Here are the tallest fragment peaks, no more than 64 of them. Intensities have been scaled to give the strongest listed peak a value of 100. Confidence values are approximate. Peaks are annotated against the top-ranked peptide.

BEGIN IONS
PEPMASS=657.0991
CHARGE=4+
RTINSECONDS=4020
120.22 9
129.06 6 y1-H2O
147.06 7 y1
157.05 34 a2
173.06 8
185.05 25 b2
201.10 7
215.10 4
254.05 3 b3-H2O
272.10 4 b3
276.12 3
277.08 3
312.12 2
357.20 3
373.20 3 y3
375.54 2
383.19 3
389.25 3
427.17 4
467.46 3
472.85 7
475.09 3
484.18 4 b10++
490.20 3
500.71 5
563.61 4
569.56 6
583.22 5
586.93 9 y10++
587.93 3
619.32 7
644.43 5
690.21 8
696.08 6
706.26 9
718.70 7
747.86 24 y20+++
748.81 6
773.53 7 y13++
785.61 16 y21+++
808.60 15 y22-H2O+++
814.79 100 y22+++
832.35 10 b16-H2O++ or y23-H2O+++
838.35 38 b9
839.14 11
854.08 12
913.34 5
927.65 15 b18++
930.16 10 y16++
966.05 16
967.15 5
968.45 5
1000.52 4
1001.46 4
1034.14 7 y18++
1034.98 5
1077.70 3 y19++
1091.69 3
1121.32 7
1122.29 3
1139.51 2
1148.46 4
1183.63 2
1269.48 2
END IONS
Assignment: LASLSSHAAELEEDLDTARKDLIK (99%)
Elemental formula: C112H189N31O41
Theoretical neutral mass: 2624.3657 Da
Precursor error: +0.6 ppm
Bonds covered: 13 of 23
Protein: Liprin-alpha 1 (Ppfia1, B8QI33)
Protein positions: 272-295
Protein's organism: Mus musculus
Measured neutral mass: 2624.367 Da
Order taken from the database: L1-A2, H7-A8, E12-D14, L15-A18, R19-D21

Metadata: The sample was prepared from Mus musculus. Experimental condition: strain: Swiss; material: brain synaptic membrane fraction; time: postnatal day 15; extract: co-immunoprecipitation, on-bead tryptic digest. The proteins were cleaved with trypsin. Acquisition details: instrument Orbitrap Fusion, fragmentation HCD. Low-resolution MS/MS; allow 0.5 m/z on fragment masses.